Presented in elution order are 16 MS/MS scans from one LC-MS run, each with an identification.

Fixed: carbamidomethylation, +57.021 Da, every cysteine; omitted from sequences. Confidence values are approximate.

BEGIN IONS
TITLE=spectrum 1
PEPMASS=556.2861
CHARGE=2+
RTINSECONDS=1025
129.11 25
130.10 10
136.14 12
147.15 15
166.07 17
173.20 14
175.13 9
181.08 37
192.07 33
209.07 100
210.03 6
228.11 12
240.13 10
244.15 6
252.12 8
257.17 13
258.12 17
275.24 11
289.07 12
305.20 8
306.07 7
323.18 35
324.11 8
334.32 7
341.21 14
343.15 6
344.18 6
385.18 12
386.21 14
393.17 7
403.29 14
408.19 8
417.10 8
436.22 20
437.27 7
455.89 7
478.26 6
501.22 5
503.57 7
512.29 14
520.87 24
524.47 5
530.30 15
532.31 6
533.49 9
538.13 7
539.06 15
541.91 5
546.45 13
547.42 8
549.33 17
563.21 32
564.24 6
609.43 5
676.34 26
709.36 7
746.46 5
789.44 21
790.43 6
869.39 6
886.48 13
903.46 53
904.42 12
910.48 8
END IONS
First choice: AHNLLCQQK - 0.99
Error: -2.5 ppm
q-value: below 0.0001
Precursor neutral mass: 1110.558 Da
Ions assigned: y1-H2O at 129.11; y1 at 147.15; a2 at 181.08; b2 at 209.07; y2-H2O at 257.17; y2-NH3 at 258.12; y2 at 275.24; b3-H2O at 305.20; b3 at 323.18; y3-H2O at 385.18; y3-NH3 at 386.21; y3 at 403.29; b4 at 436.22; b4 M+1 at 437.27; y8^2 at 520.87; b5-NH3 at 532.31; b5 at 549.33; y4 at 563.21; y4 M+1 at 564.24; y5 at 676.34; b6 at 709.36; y6 at 789.44; y6 M+1 at 790.43; y7-NH3 at 886.48; y7 at 903.46; y7 M+1 at 904.42

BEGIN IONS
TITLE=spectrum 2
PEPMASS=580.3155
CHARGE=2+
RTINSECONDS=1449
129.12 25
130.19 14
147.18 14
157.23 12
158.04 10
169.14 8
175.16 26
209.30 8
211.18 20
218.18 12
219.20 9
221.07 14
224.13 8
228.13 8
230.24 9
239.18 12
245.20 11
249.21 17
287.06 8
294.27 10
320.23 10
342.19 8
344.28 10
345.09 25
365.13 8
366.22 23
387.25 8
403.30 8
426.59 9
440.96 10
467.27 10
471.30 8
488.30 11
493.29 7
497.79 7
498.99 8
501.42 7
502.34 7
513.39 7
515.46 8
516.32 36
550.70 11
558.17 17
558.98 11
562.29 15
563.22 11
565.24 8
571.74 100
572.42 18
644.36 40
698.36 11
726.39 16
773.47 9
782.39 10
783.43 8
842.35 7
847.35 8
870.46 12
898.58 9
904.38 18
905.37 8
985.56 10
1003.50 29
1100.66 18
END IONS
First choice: RVMEPLTASR - 0.99
Error: -1.3 ppm
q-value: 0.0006
Precursor neutral mass: 1158.616 Da
Ions assigned: a1 at 129.12; y1 at 175.16; a2 at 228.13; b2-NH3 at 239.18; b3 at 387.25; a4 at 488.30; b4 at 516.32; precursor-H2O^2 at 571.74; y6 at 644.36; a6 at 698.36; b6 at 726.39; y7 at 773.47; a8 at 870.46; b8 at 898.58; y8 at 904.38; y8 M+1 at 905.37; b9 at 985.56; y9 at 1003.50

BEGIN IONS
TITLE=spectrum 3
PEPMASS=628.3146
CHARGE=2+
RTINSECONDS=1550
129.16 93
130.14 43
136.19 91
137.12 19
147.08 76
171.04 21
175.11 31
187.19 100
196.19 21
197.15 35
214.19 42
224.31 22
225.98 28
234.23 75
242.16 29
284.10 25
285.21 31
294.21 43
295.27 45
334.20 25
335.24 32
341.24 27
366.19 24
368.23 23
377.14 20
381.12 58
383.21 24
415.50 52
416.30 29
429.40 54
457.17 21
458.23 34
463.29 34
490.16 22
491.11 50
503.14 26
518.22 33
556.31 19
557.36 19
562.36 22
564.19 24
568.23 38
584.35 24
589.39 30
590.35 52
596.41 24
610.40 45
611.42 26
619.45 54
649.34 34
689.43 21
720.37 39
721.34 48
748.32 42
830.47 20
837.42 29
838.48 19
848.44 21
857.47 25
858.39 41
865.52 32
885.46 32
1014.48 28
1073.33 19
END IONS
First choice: QLEHVMHFSK - 0.99
Error: -2.6 ppm
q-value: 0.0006
Precursor neutral mass: 1254.615 Da
Ions assigned: y1-H2O at 129.16; y1 at 147.08; a2 at 214.19; y2 at 234.23; b2 at 242.16; y3 at 381.12; b4-H2O at 490.16; b4-NH3 at 491.11; y4 at 518.22; y9^2 at 564.19; b5-H2O at 589.39; precursor-H2O^2 at 619.45; y5 at 649.34; y6 at 748.32; b7-H2O at 857.47; y7 at 885.46; y8 at 1014.48

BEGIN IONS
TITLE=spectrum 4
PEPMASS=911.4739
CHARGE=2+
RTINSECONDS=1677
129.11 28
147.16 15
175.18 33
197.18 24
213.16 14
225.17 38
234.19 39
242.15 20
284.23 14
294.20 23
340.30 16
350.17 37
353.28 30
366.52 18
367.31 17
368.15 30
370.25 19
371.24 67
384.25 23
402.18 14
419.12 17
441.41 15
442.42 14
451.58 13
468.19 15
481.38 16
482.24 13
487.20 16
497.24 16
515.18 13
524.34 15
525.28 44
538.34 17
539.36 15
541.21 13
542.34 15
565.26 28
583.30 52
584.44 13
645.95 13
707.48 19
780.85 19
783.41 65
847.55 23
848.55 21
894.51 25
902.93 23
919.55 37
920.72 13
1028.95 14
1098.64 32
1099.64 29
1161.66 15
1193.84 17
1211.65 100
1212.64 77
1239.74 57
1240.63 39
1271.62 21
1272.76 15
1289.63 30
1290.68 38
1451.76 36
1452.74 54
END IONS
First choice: TGSSSLPGRPSVIPDHSK - 0.90
Error: -2.6 ppm
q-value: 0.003
Precursor neutral mass: 1820.933 Da
Ions assigned: y1-H2O at 129.11; y1 at 147.16; y2 at 234.19; y3-H2O at 353.28; y3 at 371.24; b5-H2O at 402.18; y4-H2O at 468.19; b6-H2O at 515.18; y5-H2O at 565.26; y5 at 583.30; y5 M+1 at 584.44; b13 at 1239.74; b13 M+1 at 1240.63; y12 at 1289.63; b15 at 1451.76

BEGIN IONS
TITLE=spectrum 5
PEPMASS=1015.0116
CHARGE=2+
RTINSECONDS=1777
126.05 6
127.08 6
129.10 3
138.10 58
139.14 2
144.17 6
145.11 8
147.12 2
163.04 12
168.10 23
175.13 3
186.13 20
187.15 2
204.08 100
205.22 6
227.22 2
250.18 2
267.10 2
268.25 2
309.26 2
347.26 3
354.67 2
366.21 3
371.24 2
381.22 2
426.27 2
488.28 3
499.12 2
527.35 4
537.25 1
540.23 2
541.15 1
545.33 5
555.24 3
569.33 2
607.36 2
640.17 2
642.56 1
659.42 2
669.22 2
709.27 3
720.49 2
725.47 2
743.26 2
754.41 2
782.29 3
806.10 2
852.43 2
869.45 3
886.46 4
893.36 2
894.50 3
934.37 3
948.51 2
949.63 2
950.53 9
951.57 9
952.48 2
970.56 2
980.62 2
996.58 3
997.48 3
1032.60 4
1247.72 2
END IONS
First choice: KCEHNLSKPEFNPTSIK - 0.90
Error: -0.6 ppm
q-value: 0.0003
Precursor neutral mass: 2028.009 Da
Ions assigned: y1-H2O at 129.10; y1 at 147.12; y3 at 347.26; b4-H2O at 537.25; y5 at 545.33; b4 at 555.24; y6 at 659.42; b5 at 669.22; a6 at 754.41; b6 at 782.29; b7 at 869.45; b8 at 997.48; y9 at 1032.60; y11 at 1247.72

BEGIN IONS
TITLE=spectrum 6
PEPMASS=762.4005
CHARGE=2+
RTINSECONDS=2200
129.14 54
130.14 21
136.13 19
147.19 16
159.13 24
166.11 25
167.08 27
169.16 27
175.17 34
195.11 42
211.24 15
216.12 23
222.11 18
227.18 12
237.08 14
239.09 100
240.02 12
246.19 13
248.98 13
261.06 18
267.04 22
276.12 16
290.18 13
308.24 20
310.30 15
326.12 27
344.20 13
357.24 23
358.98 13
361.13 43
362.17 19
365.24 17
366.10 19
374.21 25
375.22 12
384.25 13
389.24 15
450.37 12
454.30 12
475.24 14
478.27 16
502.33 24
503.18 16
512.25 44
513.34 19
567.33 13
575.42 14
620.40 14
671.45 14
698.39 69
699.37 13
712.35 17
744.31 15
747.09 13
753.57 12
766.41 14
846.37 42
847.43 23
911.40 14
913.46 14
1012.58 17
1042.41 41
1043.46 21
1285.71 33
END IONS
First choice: THSQLAQFVHEVK - 0.99
Error: -1.8 ppm
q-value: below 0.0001
Precursor neutral mass: 1522.786 Da
Ions assigned: y1-H2O at 129.14; y1 at 147.19; a2 at 211.24; b2 at 239.09; y2 at 246.19; b3-H2O at 308.24; b3 at 326.12; y3-H2O at 357.24; b4 at 454.30; y4 at 512.25; y4 M+1 at 513.34; b5 at 567.33; b6-H2O at 620.40; precursor-H2O^2 at 753.57; b7 at 766.41; b8 at 913.46; b9 at 1012.58; y11 at 1285.71

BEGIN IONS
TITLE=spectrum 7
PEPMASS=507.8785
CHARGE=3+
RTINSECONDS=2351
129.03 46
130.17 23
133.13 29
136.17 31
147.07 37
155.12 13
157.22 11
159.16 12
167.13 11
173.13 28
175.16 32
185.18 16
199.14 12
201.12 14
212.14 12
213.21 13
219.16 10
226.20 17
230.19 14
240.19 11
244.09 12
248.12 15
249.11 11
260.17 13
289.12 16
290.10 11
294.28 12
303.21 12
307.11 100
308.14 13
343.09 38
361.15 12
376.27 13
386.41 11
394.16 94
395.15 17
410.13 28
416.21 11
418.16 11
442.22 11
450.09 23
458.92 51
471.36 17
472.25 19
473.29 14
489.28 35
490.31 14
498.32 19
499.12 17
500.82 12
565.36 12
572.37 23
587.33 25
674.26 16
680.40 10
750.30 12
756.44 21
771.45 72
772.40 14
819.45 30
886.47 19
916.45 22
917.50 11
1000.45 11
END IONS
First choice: DCM[Oxidation]VSYYHFQR - 0.90
Error: -2.6 ppm
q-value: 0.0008
Precursor neutral mass: 1520.614 Da
Ions assigned: Y immonium at 136.17; y1-H2O at 157.22; y1 at 175.16; a2 at 248.12; y4^2 at 294.28; y2 at 303.21; y3 at 450.09; y7^2 at 500.82; y4 at 587.33; b10^2 at 674.26; y5 at 750.30; y7 at 1000.45

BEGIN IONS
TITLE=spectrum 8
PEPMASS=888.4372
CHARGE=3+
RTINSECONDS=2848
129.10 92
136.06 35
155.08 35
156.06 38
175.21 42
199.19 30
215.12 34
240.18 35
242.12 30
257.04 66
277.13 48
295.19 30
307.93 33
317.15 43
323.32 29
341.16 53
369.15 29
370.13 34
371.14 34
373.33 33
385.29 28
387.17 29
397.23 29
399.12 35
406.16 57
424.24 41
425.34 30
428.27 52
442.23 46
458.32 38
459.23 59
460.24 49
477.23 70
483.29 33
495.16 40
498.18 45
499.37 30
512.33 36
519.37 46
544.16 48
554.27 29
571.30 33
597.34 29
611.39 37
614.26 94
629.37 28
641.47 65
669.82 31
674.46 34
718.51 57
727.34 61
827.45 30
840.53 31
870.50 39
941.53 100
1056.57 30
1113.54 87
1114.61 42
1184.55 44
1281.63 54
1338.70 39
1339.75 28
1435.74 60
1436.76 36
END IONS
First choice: ALKEELQAAGGCPGPAGDTLLHCAAR - 0.99
Error: -2.2 ppm
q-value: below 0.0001
Precursor neutral mass: 2662.290 Da
Ions assigned: y1 at 175.21; b3-H2O at 295.19; y3 at 317.15; b4-H2O at 424.24; b4 at 442.23; y4-H2O at 459.23; y4 at 477.23; b5-NH3 at 554.27; b5 at 571.30; y5-NH3 at 597.34; y5 at 614.26; y12^2 at 641.47; y13^2 at 669.82; y14^2 at 718.51; y6 at 727.34; y7 at 840.53; y8 at 941.53; y9 at 1056.57; y10 at 1113.54; y10 M+1 at 1114.61; y11 at 1184.55; y12 at 1281.63; y13 at 1338.70; y13 M+1 at 1339.75; y14 at 1435.74; y14 M+1 at 1436.76

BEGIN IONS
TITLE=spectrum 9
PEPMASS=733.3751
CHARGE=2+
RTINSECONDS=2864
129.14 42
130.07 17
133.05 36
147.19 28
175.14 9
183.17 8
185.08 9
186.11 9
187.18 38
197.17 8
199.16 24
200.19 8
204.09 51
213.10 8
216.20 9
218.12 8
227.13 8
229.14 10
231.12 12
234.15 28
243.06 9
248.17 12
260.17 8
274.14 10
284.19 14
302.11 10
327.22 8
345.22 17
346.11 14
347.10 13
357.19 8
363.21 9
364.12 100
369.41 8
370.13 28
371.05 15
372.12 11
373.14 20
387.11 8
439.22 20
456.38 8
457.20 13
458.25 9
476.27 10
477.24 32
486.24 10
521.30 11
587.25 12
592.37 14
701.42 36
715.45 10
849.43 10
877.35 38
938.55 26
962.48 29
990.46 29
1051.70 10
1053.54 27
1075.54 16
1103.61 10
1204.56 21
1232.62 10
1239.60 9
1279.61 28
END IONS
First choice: FRDNCLAILESK - 0.99
Error: -2.6 ppm
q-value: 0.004
Precursor neutral mass: 1464.736 Da
Ions assigned: y1-H2O at 129.14; y1 at 147.19; y2-H2O at 216.20; y2 at 234.15; y3-H2O at 345.22; y3 at 363.21; y7^2 at 387.11; y4 at 476.27; b7 at 877.35; b8 at 990.46; b9 at 1103.61; b10 at 1232.62

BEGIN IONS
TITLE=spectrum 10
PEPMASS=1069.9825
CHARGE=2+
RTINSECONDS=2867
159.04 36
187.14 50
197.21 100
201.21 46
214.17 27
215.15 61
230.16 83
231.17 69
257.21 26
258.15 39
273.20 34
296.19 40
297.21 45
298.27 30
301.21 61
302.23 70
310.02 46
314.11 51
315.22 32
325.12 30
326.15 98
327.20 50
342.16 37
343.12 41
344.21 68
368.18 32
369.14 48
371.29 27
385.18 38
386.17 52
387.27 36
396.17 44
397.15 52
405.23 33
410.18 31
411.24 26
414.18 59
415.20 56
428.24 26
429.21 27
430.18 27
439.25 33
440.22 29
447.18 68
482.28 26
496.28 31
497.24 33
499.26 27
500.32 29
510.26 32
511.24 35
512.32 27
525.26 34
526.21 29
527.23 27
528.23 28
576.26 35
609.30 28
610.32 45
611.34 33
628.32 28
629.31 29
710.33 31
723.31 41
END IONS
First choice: LTEAMGGGWQQEQFEHYK - 0.90
Error: -1.1 ppm
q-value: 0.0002
Precursor neutral mass: 2137.950 Da
Ions assigned: W immonium at 159.04; a2 at 187.14; b2 at 215.15; y2 at 310.02; b3-H2O at 326.15; b3 at 344.21; b4-H2O at 397.15; y3-H2O at 429.21; y3 at 447.18; b5-H2O at 528.23; y4 at 576.26; y5 at 723.31

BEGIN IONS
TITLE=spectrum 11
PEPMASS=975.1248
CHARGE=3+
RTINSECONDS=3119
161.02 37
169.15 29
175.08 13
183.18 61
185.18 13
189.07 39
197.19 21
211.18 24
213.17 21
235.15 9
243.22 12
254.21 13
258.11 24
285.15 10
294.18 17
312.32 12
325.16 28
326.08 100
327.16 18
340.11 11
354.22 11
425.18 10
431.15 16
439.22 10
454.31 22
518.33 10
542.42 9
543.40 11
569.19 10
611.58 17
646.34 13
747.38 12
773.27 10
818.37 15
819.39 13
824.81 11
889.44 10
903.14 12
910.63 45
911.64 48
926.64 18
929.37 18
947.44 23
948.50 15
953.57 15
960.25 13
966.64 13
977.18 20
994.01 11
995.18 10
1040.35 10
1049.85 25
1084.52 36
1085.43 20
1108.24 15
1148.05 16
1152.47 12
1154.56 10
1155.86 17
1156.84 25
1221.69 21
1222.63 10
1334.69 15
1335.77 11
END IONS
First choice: GMVPLDPVQESSSFDLHHEATQSHFK - 0.99
Error: -2.8 ppm
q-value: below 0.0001
Precursor neutral mass: 2922.353 Da
Ions assigned: a2 at 161.02; b2 at 189.07; y2 at 294.18; y3 at 431.15; y4 at 518.33; y5 at 646.34; y6 at 747.38; y7 at 818.37; b17-H2O^2 at 911.64; y16^2 or y8-H2O at 929.37; y8 at 947.44; y8 M+1 at 948.50; y17^2 at 994.01; y9 at 1084.52; y9 M+1 at 1085.43; y10 at 1221.69; y10 M+1 at 1222.63; y11 at 1334.69; y11 M+1 at 1335.77

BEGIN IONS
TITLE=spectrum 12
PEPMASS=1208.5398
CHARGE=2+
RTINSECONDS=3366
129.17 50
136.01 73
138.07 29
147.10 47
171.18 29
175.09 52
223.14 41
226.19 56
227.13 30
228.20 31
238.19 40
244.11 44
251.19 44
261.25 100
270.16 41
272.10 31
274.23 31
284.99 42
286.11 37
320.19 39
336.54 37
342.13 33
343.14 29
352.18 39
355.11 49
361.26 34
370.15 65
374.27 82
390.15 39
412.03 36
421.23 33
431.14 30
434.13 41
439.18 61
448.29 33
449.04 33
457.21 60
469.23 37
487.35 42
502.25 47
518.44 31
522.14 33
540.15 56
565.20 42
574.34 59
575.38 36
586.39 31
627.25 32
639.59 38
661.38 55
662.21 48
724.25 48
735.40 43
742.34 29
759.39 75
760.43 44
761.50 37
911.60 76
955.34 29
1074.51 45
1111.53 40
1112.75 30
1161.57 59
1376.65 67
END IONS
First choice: EGSGGSTSDYVSQSYSYSSILNK - 0.99
Error: -2.6 ppm
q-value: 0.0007
Precursor neutral mass: 2415.065 Da
Ions assigned: Y immonium at 136.01; y1 at 147.10; y2 at 261.25; b3 at 274.23; b5-H2O at 370.15; y3 at 374.27; y4 at 487.35; y5 at 574.34; y6 at 661.38; y8 at 911.60; y9 at 1074.51; y10 at 1161.57; y12 at 1376.65

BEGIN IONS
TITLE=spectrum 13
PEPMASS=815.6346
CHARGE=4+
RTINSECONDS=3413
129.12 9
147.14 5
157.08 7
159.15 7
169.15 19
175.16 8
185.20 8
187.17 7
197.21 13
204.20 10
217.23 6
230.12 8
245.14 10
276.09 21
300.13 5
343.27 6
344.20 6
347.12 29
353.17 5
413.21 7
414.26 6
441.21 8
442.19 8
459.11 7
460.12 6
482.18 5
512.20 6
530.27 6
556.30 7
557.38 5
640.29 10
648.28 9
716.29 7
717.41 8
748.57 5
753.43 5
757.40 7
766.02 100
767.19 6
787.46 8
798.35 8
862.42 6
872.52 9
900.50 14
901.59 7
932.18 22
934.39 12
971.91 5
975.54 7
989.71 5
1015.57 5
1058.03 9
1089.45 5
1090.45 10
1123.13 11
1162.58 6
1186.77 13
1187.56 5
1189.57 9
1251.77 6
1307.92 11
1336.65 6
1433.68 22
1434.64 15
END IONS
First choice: CDAISVLEKEHDYRDEHFDFIQSHIR - 0.99
Error: -1.8 ppm
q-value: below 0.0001
Precursor neutral mass: 3258.509 Da
Ions assigned: y1-H2O at 157.08; y1 at 175.16; b2 at 276.09; b3 at 347.12; b4-H2O at 442.19; y4 at 512.20; y5 at 640.29; y6 at 753.43; y7 at 900.50; y7 M+1 at 901.59; y14^2 at 932.18; y22^3 at 934.39; y8 at 1015.57; y16^2 at 1058.03; y9 at 1162.58; y18^2 at 1186.77; y20^2 at 1307.92

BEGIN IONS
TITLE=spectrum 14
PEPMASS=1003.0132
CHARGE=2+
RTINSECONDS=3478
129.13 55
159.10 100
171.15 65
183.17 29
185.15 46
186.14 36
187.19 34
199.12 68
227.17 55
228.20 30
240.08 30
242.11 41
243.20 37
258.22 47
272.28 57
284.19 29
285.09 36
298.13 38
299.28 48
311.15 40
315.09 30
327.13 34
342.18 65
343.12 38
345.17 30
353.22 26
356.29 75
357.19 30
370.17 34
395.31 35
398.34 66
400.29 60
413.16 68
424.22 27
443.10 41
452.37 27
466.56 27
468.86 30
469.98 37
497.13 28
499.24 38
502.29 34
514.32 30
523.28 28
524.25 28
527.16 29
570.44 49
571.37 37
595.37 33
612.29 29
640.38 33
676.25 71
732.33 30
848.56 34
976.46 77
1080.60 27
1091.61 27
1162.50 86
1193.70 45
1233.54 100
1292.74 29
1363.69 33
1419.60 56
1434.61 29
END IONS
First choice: TPEDAQAVINAYTEINKK - 0.90
Error: -2.3 ppm
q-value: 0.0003
Precursor neutral mass: 2004.012 Da
Ions assigned: y1-H2O at 129.13; a2 at 171.15; b2 at 199.12; b4 at 443.10; b5-NH3 at 497.13; y4 at 502.29; b5 at 514.32; y6 at 732.33; y9 at 1080.60; y10 at 1193.70; y11 at 1292.74; y12 at 1363.69

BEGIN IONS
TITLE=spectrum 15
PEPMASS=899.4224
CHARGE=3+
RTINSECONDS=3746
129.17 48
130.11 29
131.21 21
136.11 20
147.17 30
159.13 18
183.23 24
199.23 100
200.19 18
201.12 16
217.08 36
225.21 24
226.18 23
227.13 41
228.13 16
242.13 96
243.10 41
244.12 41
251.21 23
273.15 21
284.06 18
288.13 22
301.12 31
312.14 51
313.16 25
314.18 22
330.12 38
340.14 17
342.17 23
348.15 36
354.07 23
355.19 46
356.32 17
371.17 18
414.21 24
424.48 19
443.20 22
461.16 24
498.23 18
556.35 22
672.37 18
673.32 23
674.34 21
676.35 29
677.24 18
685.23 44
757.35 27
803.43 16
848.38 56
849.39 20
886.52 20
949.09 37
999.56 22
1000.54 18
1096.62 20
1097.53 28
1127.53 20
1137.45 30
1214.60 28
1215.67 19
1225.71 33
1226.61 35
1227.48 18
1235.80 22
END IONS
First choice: LLSEMLLHYSQEDSSDGDRELMK - 0.90
Error: -0.6 ppm
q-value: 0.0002
Precursor neutral mass: 2695.245 Da
Ions assigned: Y immonium at 136.11; y1 at 147.17; a2 at 199.23; b2 at 227.13; b4 at 443.20; y5 at 676.35; y7 at 848.38; y7 M+1 at 849.39; y16^2 at 949.09; y19^2 at 1127.53; y10 at 1137.45; y21^2 at 1235.80

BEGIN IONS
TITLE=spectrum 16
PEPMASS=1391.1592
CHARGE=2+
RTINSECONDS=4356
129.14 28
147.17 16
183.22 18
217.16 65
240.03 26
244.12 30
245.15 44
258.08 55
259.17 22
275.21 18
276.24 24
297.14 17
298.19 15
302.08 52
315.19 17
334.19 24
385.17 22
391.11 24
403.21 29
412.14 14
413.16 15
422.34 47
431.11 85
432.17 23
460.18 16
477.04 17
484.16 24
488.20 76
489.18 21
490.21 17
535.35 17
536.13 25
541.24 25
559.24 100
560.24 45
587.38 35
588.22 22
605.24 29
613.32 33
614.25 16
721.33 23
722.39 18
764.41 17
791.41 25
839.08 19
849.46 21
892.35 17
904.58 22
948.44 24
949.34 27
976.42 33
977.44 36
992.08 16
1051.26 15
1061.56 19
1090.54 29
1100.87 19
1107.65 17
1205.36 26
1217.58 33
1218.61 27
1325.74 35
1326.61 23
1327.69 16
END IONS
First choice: EQPFGEGVPLDGDDPEHIQWIFQK - 0.90
Error: -1.6 ppm
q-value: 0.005
Precursor neutral mass: 2780.304 Da
Ions assigned: y1-H2O at 129.14; y1 at 147.17; b2-H2O at 240.03; b2 at 258.08; y2 at 275.21; y3 at 422.34; b4-H2O at 484.16; y4 at 535.35; b5-H2O at 541.24; b5 at 559.24; b5 M+1 at 560.24; y5 at 721.33; y6 at 849.46; y10 at 1325.74; y10 M+1 at 1326.61

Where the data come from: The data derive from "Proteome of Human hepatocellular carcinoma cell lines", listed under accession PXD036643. The sample was sourced from Homo sapiens. Proteomic profiling of nine commonly used hepatocellular carcinoma cell lines, with each cell line's digest fractionated by high-pH reversed-phase chromatography into six fractions and analysed by data-dependent LC-MS/MS. The aim is a proteome overview of the cell lines and a spectral library for DIA quantification. The runs here are the six fractions of one replicate of the HCCLM3 cell line. Conditions of this sample: run type: fraction series; strain: HCCLM3; material: cultured cells; health: hepatocellular carcinoma; medium: DMEM with 10% fetal bovine serum; extract: whole-cell lysate tryptic peptides, high-pH reversed-phase fractionated; fraction: 4. Proteins were proteolysed with trypsin. Tandem mass spectra were obtained on Q Exactive HF by means of HCD fragmentation. Low-resolution MS/MS; allow 0.5 m/z on fragment masses.